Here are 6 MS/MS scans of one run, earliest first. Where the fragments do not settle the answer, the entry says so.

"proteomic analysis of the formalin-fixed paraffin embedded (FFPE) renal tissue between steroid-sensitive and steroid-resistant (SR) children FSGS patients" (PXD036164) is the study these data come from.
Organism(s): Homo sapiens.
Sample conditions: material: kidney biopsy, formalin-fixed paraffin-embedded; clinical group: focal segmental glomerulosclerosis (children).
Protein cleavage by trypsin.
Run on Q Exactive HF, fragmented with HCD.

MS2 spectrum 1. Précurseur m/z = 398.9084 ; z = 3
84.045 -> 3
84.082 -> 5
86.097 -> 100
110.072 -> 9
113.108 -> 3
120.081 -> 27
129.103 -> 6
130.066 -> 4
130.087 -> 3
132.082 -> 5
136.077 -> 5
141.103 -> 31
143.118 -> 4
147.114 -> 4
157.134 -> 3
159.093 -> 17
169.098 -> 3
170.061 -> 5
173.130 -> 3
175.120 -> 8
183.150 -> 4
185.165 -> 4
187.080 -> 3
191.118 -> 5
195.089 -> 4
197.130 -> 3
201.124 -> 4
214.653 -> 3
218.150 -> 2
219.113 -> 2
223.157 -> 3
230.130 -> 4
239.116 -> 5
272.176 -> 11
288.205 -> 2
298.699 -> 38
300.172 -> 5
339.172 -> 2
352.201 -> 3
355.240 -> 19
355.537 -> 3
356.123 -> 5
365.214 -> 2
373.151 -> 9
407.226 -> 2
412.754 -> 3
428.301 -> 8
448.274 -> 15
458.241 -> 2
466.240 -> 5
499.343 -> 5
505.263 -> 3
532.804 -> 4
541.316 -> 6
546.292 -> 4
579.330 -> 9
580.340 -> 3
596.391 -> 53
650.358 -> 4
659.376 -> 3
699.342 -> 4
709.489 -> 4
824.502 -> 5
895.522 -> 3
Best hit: IWADIPAPK[+28.0313]R
How sure: 90%
Chemical formula: C57H91N15O13 | Error: +9.4 ppm | Species: Homo sapiens
Marked peaks:
84.045 -> 3 [?]
84.082 -> 5 [?]
86.097 -> 100 [imm L/I]
110.072 -> 9 [?]
113.108 -> 3 [?]
120.081 -> 27 [?]
129.103 -> 6 [?]
130.066 -> 4 [?]
130.087 -> 3 [?]
132.082 -> 5 [?]
136.077 -> 5 [?]
141.103 -> 31 [internal PA-28]
143.118 -> 4 [?]
147.114 -> 4 [?]
157.134 -> 3 [?]
159.093 -> 17 [imm W]
169.098 -> 3 [internal PA]
170.061 -> 5 [?]
173.130 -> 3 [?]
175.120 -> 8 [y1]
183.150 -> 4 [?]
185.165 -> 4 [?]
187.080 -> 3 [?]
191.118 -> 5 [?]
195.089 -> 4 [?]
197.130 -> 3 [?]
201.124 -> 4 [?]
214.653 -> 3 [y3^2+]
218.150 -> 2 [?]
219.113 -> 2 [?]
223.157 -> 3 [?]
230.130 -> 4 [?]
239.116 -> 5 [?]
272.176 -> 11 [a2]
288.205 -> 2 [?]
298.699 -> 38 [y5^2+]
300.172 -> 5 [b2]
339.172 -> 2 [?]
352.201 -> 3 [?]
355.240 -> 19 [y6^2+]
355.537 -> 3 [?]
356.123 -> 5 [?]
365.214 -> 2 [?]
373.151 -> 9 [internal WAD]
407.226 -> 2 [?]
412.754 -> 3 [y7^2+]
428.301 -> 8 [y3]
448.274 -> 15 [y8^2+]
458.241 -> 2 [?]
466.240 -> 5 [?]
499.343 -> 5 [y4]
505.263 -> 3 [?]
532.804 -> 4 [y9-17^2+]
541.316 -> 6 [y9^2+]
546.292 -> 4 [?]
579.330 -> 9 [?]
580.340 -> 3 [?]
596.391 -> 53 [y5]
650.358 -> 4 [?]
659.376 -> 3 [?]
699.342 -> 4 [?]
709.489 -> 4 [?]
824.502 -> 5 [y7]
895.522 -> 3 [?]

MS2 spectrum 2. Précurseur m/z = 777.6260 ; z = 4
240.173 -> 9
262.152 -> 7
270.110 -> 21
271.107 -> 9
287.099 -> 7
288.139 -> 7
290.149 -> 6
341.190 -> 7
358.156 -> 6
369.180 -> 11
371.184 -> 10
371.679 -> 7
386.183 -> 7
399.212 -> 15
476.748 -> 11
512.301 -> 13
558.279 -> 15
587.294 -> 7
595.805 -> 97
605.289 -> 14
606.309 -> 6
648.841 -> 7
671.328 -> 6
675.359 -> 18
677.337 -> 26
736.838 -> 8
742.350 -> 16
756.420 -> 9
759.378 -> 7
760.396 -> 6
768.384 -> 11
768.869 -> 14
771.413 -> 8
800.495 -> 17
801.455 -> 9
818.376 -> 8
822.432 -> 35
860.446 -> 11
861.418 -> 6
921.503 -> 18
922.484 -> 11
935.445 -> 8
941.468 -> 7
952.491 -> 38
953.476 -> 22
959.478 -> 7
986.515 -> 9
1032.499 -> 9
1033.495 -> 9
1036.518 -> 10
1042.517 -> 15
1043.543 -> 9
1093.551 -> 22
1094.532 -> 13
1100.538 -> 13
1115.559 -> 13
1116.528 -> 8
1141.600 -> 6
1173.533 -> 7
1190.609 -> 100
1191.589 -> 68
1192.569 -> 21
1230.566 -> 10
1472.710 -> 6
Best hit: WTTAPK[+14.0157]PTM[+15.9949]ADELYNQDYPIHSVEDR
How sure: 15%
Not ruled out: WTTAPKPTM[+15.9949]ADE[+14.0157]LYNQDYPIHSVEDR [5%]; WTTAPKPTM[+15.9949]AD[+14.0157]ELYNQDYPIHSVEDR [5%]
Marked peaks, taking the likeliest candidate:
240.173 -> 9 [?]
262.152 -> 7 [?]
270.110 -> 21 [?]
271.107 -> 9 [?]
287.099 -> 7 [?]
288.139 -> 7 [b2]
290.149 -> 6 [y2]
341.190 -> 7 [b6-18^2+]
358.156 -> 6 [?]
369.180 -> 11 [?]
371.184 -> 10 [?]
371.679 -> 7 [y6^2+]
386.183 -> 7 [?]
399.212 -> 15 [?]
476.748 -> 11 [y8^2+]
512.301 -> 13 [?]
558.279 -> 15 [b10^2+]
587.294 -> 7 [?]
595.805 -> 97 [?]
605.289 -> 14 [y5]
606.309 -> 6 [?]
648.841 -> 7 [?]
671.328 -> 6 [?]
675.359 -> 18 [?]
677.337 -> 26 [?]
736.838 -> 8 [y12^2+]
742.350 -> 16 [y6]
756.420 -> 9 [?]
759.378 -> 7 [?]
760.396 -> 6 [?]
768.384 -> 11 [?]
768.869 -> 14 [?]
771.413 -> 8 [?]
800.495 -> 17 [?]
801.455 -> 9 [?]
818.376 -> 8 [b14^2+]
822.432 -> 35 [?]
860.446 -> 11 [?]
861.418 -> 6 [?]
921.503 -> 18 [?]
922.484 -> 11 [?]
935.445 -> 8 [y8-17]
941.468 -> 7 [?]
952.491 -> 38 [y8]
953.476 -> 22 [?]
959.478 -> 7 [?]
986.515 -> 9 [?]
1032.499 -> 9 [?]
1033.495 -> 9 [?]
1036.518 -> 10 [?]
1042.517 -> 15 [?]
1043.543 -> 9 [?]
1093.551 -> 22 [?]
1094.532 -> 13 [?]
1100.538 -> 13 [?]
1115.559 -> 13 [b10]
1116.528 -> 8 [?]
1141.600 -> 6 [?]
1173.533 -> 7 [?]
1190.609 -> 100 [?]
1191.589 -> 68 [?]
1192.569 -> 21 [?]
1230.566 -> 10 [b11]
1472.710 -> 6 [b13]

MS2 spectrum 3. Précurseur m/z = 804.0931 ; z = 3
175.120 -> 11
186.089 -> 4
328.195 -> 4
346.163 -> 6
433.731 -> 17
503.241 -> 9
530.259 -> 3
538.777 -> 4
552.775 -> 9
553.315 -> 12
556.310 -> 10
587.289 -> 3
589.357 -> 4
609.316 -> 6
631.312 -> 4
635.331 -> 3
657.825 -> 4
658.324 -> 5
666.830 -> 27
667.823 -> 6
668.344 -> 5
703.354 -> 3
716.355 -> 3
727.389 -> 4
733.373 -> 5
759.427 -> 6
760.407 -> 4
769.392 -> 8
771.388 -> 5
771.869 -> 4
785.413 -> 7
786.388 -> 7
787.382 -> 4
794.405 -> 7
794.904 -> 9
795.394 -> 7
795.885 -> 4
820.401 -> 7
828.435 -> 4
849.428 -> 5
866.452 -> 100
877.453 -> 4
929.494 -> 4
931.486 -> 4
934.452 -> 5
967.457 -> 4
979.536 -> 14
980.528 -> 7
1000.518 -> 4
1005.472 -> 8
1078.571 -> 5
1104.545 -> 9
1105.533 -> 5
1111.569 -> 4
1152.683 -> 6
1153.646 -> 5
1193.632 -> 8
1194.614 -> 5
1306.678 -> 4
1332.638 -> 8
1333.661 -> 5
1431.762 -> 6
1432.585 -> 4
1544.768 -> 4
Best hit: AGGM[+15.9949]ATTGK[+14.0157]EAVLDVIPTDIHQR
How sure: 70%
Not ruled out: AGGM[+15.9949]ATTGKE[+14.0157]AVLDVIPTDIHQR [15%]
Marked peaks, taking the likeliest candidate:
175.120 -> 11 [y1]
186.089 -> 4 [b3]
328.195 -> 4 [?]
346.163 -> 6 [?]
433.731 -> 17 [y7^2+]
503.241 -> 9 [b11^2+]
530.259 -> 3 [?]
538.777 -> 4 [?]
552.775 -> 9 [b12^2+]
553.315 -> 12 [y4]
556.310 -> 10 [?]
587.289 -> 3 [?]
589.357 -> 4 [?]
609.316 -> 6 [b13^2+]
631.312 -> 4 [?]
635.331 -> 3 [?]
657.825 -> 4 [b14-18^2+]
658.324 -> 5 [b14-17^2+]
666.830 -> 27 [b14^2+]
667.823 -> 6 [?]
668.344 -> 5 [y5]
703.354 -> 3 [?]
716.355 -> 3 [b15^2+]
727.389 -> 4 [?]
733.373 -> 5 [?]
759.427 -> 6 [?]
760.407 -> 4 [?]
769.392 -> 8 [y6]
771.388 -> 5 [?]
771.869 -> 4 [?]
785.413 -> 7 [?]
786.388 -> 7 [?]
787.382 -> 4 [b9-18]
794.405 -> 7 [?]
794.904 -> 9 [?]
795.394 -> 7 [?]
795.885 -> 4 [?]
820.401 -> 7 [?]
828.435 -> 4 [?]
849.428 -> 5 [y7-17]
866.452 -> 100 [y7]
877.453 -> 4 [?]
929.494 -> 4 [?]
931.486 -> 4 [?]
934.452 -> 5 [?]
967.457 -> 4 [?]
979.536 -> 14 [y8]
980.528 -> 7 [?]
1000.518 -> 4 [?]
1005.472 -> 8 [b11]
1078.571 -> 5 [?]
1104.545 -> 9 [b12]
1105.533 -> 5 [?]
1111.569 -> 4 [?]
1152.683 -> 6 [?]
1153.646 -> 5 [?]
1193.632 -> 8 [y10]
1194.614 -> 5 [?]
1306.678 -> 4 [?]
1332.638 -> 8 [b14]
1333.661 -> 5 [?]
1431.762 -> 6 [?]
1432.585 -> 4 [?]
1544.768 -> 4 [?]

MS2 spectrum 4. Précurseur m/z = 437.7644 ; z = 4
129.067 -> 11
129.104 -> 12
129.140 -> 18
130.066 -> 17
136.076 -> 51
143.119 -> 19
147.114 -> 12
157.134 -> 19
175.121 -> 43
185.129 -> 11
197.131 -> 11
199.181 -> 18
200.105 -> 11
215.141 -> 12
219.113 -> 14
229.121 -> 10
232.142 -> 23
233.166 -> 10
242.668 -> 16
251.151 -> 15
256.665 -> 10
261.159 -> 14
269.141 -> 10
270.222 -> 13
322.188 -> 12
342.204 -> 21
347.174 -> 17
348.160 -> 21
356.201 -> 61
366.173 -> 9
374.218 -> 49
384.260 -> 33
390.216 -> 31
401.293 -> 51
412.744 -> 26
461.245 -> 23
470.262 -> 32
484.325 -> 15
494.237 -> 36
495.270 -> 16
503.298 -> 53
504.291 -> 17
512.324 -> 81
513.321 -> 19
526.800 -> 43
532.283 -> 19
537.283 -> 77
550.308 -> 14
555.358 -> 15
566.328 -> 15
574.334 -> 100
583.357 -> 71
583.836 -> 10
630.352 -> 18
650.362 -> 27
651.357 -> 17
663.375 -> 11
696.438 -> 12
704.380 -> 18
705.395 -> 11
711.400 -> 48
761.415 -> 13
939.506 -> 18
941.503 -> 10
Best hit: K[+28.0313]LNQALLDLHALGSAR
How sure: 85%
Chemical formula: C77H134N24O22 | Error: +10.3 ppm | Species: Homo sapiens
Marked peaks:
129.067 -> 11 [?]
129.104 -> 12 [?]
129.140 -> 18 [a1]
130.066 -> 17 [?]
136.076 -> 51 [?]
143.119 -> 19 [?]
147.114 -> 12 [?]
157.134 -> 19 [internal AL-28]
175.121 -> 43 [y1]
185.129 -> 11 [internal AL]
197.131 -> 11 [?]
199.181 -> 18 [?]
200.105 -> 11 [internal QA]
215.141 -> 12 [?]
219.113 -> 14 [?]
229.121 -> 10 [internal LD]
232.142 -> 23 [?]
233.166 -> 10 [?]
242.668 -> 16 [?]
251.151 -> 15 [internal LH]
256.665 -> 10 [b4^2+]
261.159 -> 14 [?]
269.141 -> 10 [?]
270.222 -> 13 [b2]
322.188 -> 12 [internal LHA]
342.204 -> 21 [internal LLD]
347.174 -> 17 [?]
348.160 -> 21 [?]
356.201 -> 61 [y7^2+]
366.173 -> 9 [?]
374.218 -> 49 [?]
384.260 -> 33 [b3]
390.216 -> 31 [y4]
401.293 -> 51 [?]
412.744 -> 26 [y8^2+]
461.245 -> 23 [y9-18^2+]
470.262 -> 32 [y9^2+]
484.325 -> 15 [a4]
494.237 -> 36 [?]
495.270 -> 16 [?]
503.298 -> 53 [y5]
504.291 -> 17 [?]
512.324 -> 81 [b4]
513.321 -> 19 [?]
526.800 -> 43 [y10^2+]
532.283 -> 19 [?]
537.283 -> 77 [?]
550.308 -> 14 [?]
555.358 -> 15 [?]
566.328 -> 15 [b5-17]
574.334 -> 100 [y6]
583.357 -> 71 [b5]
583.836 -> 10 [?]
630.352 -> 18 [?]
650.362 -> 27 [?]
651.357 -> 17 [?]
663.375 -> 11 [?]
696.438 -> 12 [b6]
704.380 -> 18 [?]
705.395 -> 11 [?]
711.400 -> 48 [y7]
761.415 -> 13 [?]
939.506 -> 18 [y9]
941.503 -> 10 [?]

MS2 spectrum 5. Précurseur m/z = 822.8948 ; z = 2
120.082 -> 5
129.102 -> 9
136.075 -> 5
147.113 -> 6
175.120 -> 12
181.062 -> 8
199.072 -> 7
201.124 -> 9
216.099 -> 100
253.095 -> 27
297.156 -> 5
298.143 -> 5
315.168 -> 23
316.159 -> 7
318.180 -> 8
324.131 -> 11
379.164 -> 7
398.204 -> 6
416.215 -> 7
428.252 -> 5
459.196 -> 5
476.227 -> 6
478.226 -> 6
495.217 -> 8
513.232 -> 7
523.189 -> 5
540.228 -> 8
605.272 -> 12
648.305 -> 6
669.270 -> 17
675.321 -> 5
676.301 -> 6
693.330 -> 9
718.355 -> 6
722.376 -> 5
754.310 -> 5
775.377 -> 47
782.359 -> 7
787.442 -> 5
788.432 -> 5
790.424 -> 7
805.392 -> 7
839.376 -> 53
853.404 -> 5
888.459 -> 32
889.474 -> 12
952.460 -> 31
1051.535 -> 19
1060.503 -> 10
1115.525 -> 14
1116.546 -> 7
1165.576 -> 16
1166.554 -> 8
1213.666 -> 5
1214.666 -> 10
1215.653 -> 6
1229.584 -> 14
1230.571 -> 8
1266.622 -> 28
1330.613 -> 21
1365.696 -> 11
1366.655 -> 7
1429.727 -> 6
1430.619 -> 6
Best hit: SQVTNYLGIEW[+31.9898]M[+15.9949]R
How sure: 90%
Chemical formula: C71H109N19O24S | Error: +8.3 ppm | Species: Homo sapiens
Marked peaks:
120.082 -> 5 [?]
129.102 -> 9 [?]
136.075 -> 5 [imm Y]
147.113 -> 6 [?]
175.120 -> 12 [y1]
181.062 -> 8 [?]
199.072 -> 7 [b2-17]
201.124 -> 9 [internal VT]
216.099 -> 100 [b2]
253.095 -> 27 [?]
297.156 -> 5 [b3-18]
298.143 -> 5 [b3-17]
315.168 -> 23 [b3]
316.159 -> 7 [?]
318.180 -> 8 [?]
324.131 -> 11 [?]
379.164 -> 7 [internal TNY]
398.204 -> 6 [b4-18]
416.215 -> 7 [b4]
428.252 -> 5 [?]
459.196 -> 5 [?]
476.227 -> 6 [y3-64]
478.226 -> 6 [?]
495.217 -> 8 [?]
513.232 -> 7 [b5-17]
523.189 -> 5 [?]
540.228 -> 8 [y3]
605.272 -> 12 [y4-64]
648.305 -> 6 [?]
669.270 -> 17 [y4]
675.321 -> 5 [?]
676.301 -> 6 [b6-17]
693.330 -> 9 [b6]
718.355 -> 6 [y5-64]
722.376 -> 5 [?]
754.310 -> 5 [?]
775.377 -> 47 [y6-64]
782.359 -> 7 [y5]
787.442 -> 5 [?]
788.432 -> 5 [?]
790.424 -> 7 [?]
805.392 -> 7 [?]
839.376 -> 53 [y6]
853.404 -> 5 [?]
888.459 -> 32 [y7-64]
889.474 -> 12 [?]
952.460 -> 31 [y7]
1051.535 -> 19 [?]
1060.503 -> 10 [?]
1115.525 -> 14 [y8]
1116.546 -> 7 [?]
1165.576 -> 16 [y9-64]
1166.554 -> 8 [?]
1213.666 -> 5 [?]
1214.666 -> 10 [?]
1215.653 -> 6 [?]
1229.584 -> 14 [?]
1230.571 -> 8 [?]
1266.622 -> 28 [y10-64]
1330.613 -> 21 [y10]
1365.696 -> 11 [?]
1366.655 -> 7 [?]
1429.727 -> 6 [?]
1430.619 -> 6 [?]

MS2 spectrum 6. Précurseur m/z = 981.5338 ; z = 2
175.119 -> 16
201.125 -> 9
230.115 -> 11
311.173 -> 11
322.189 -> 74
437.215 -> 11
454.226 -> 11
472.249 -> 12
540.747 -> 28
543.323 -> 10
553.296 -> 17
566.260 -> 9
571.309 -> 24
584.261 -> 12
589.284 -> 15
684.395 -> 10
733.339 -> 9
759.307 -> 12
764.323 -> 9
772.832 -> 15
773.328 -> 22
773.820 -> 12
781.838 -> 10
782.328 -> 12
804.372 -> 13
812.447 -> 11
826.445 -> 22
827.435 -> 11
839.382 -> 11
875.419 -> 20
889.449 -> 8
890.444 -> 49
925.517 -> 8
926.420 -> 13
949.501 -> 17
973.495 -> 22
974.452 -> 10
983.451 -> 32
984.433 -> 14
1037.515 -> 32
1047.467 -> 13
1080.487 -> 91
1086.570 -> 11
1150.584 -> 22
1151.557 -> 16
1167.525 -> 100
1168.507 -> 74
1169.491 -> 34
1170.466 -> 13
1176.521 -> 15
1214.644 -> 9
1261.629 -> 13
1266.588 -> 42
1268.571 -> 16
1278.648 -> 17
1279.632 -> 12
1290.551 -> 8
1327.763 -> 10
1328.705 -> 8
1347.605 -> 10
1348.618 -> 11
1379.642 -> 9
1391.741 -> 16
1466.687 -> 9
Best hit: ALGTEVIQLFPEK[+14.0157]GNM[+15.9949]GK
How sure: 25%
Not ruled out: ALGTEVIQLFPE[+14.0157]KGNM[+15.9949]GK [10%]
Marked peaks, taking the likeliest candidate:
175.119 -> 16 [?]
201.125 -> 9 [?]
230.115 -> 11 [?]
311.173 -> 11 [?]
322.189 -> 74 [?]
437.215 -> 11 [?]
454.226 -> 11 [b5-18]
472.249 -> 12 [b5]
540.747 -> 28 [?]
543.323 -> 10 [?]
553.296 -> 17 [b6-18]
566.260 -> 9 [?]
571.309 -> 24 [b6]
584.261 -> 12 [?]
589.284 -> 15 [?]
684.395 -> 10 [b7]
733.339 -> 9 [?]
759.307 -> 12 [?]
764.323 -> 9 [?]
772.832 -> 15 [?]
773.328 -> 22 [?]
773.820 -> 12 [?]
781.838 -> 10 [?]
782.328 -> 12 [?]
804.372 -> 13 [?]
812.447 -> 11 [b8]
826.445 -> 22 [y8-64]
827.435 -> 11 [?]
839.382 -> 11 [?]
875.419 -> 20 [?]
889.449 -> 8 [y16^2+]
890.444 -> 49 [y8]
925.517 -> 8 [b9]
926.420 -> 13 [?]
949.501 -> 17 [?]
973.495 -> 22 [?]
974.452 -> 10 [?]
983.451 -> 32 [?]
984.433 -> 14 [?]
1037.515 -> 32 [y9]
1047.467 -> 13 [?]
1080.487 -> 91 [?]
1086.570 -> 11 [?]
1150.584 -> 22 [y10]
1151.557 -> 16 [?]
1167.525 -> 100 [?]
1168.507 -> 74 [?]
1169.491 -> 34 [?]
1170.466 -> 13 [?]
1176.521 -> 15 [?]
1214.644 -> 9 [?]
1261.629 -> 13 [y11-17]
1266.588 -> 42 [?]
1268.571 -> 16 [?]
1278.648 -> 17 [y11]
1279.632 -> 12 [?]
1290.551 -> 8 [?]
1327.763 -> 10 [?]
1328.705 -> 8 [?]
1347.605 -> 10 [?]
1348.618 -> 11 [?]
1379.642 -> 9 [?]
1391.741 -> 16 [y12]
1466.687 -> 9 [?]